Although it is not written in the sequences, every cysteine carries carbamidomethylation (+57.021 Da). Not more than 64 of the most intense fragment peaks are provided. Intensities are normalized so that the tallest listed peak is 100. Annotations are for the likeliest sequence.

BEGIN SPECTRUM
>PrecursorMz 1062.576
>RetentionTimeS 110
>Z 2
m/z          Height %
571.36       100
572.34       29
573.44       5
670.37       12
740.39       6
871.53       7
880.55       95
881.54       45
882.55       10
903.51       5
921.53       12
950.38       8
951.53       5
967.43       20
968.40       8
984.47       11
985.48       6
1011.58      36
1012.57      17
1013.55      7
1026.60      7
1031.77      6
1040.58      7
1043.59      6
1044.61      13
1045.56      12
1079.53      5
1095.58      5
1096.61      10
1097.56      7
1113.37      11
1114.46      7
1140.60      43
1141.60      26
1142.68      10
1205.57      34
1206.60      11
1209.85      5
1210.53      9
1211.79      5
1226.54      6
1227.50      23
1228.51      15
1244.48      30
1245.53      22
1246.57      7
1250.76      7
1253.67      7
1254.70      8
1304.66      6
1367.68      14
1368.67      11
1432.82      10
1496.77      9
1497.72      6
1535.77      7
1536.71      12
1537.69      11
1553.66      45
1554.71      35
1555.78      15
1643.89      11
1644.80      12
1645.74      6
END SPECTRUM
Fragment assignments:
| m/z | ion |
|---|---|
| 571.36 | y(5) |
| 670.37 | y(6) |
| 880.55 | y(8) |
| 1011.58 | y(9) |
| 1140.60 | y(10) |
| 1253.67 | y(11) |
| 1367.68 | y(12) |
| 1496.77 | y(13) |
| 1643.89 | y(14) |
| 871.53 | b(8) |
| 984.47 | b(9) |
| 1113.37 | b(10) |
| 1244.48 | b(11) |
| 1553.66 | b(14) |
| 740.39 | b(7)-NH3 |
| 967.43 | b(9)-NH3 |
| 1095.58 | b(10)-H2O |
| 1226.54 | b(11)-H2O |
| 1227.50 | b(11)-NH3 |
| 1535.77 | b(14)-H2O |
| 1536.71 | b(14)-NH3 |
| 572.34 | y(5) isotope |
| 881.54 | y(8) isotope |
| 968.40 | b(9)-NH3 isotope |
| 1012.57 | y(9) isotope |
| 1114.46 | b(10) isotope |
| 1141.60 | y(10) isotope |
| 1228.51 | b(11)-NH3 isotope |
| 1245.53 | b(11) isotope |
| 1368.67 | y(12) isotope |
| 1497.72 | y(13) isotope |
| 1537.69 | b(14)-NH3 isotope |
| 1554.71 | b(14) isotope |
| 1644.80 | y(14) isotope |
Top hit: GPLNVFENIEMPLVPVLSR
ID confidence: 0.99
Formula: C97H158N24O27S
Monoisotopic mass: 2123.1449 Da
Share of listed intensity explained: 74%
Bonds covered: 9 of 18
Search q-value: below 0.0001

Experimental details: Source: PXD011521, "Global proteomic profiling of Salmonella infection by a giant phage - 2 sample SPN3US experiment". Enzymatic digestion was performed using trypsin. The instrument used was LTQ Orbitrap Velos. The fragment scans are low resolution (about ±0.5 m/z).